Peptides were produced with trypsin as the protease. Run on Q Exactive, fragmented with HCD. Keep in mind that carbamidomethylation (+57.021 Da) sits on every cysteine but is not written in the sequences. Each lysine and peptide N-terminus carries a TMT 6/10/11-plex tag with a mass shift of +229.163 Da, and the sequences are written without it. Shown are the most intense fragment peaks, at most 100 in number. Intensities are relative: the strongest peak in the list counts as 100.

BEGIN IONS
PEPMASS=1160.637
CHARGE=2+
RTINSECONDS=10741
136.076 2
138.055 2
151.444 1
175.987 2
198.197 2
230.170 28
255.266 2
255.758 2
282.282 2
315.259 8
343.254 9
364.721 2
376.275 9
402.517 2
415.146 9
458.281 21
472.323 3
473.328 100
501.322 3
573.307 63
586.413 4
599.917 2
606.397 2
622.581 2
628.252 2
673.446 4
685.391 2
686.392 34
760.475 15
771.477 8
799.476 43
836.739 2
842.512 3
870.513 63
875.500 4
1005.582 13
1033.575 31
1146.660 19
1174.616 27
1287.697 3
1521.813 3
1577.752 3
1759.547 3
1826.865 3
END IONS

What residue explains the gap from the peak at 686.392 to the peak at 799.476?
Spacing 113.084 -> leucine or isoleucine (L/I), residue mass 113.084.

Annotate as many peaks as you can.
y1 at 376.275 | y2 at 473.328 | y3 at 586.413 | y4 at 673.446 | y5 at 760.475 | y6 at 875.500 | y9 at 1174.616 | y10 at 1287.697 | y12 at 1521.813 | b1 at 343.254 | b2 at 458.281 | b3 at 573.307 | b4 at 686.392 | b5 at 799.476 | b6 at 870.513 | b7 at 1033.575 | b8 at 1146.660 | a1 at 315.259 | a5 at 771.477 | a6 at 842.512 | a7 at 1005.582 | internal-PSDD at 415.146 | Y immonium at 136.076 | intact tag at 230.170

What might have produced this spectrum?
LDDLLAYLPSDDSSLPK (confidence 99%)

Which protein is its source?
Conserved oligomeric Golgi complex subunit 1 (COG1, Q8WTW3), residues 529 to 545.

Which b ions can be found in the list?
b1, b2, b3, b4, b5, b6, b7 and b8.

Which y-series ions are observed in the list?
y1, y2, y3, y4, y5, y6, y9, y10 and y12.

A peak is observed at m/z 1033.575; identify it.
The signal at m/z 1033.575 corresponds to b7, namely the first 7 residues (LDDLLAY), charge 1+.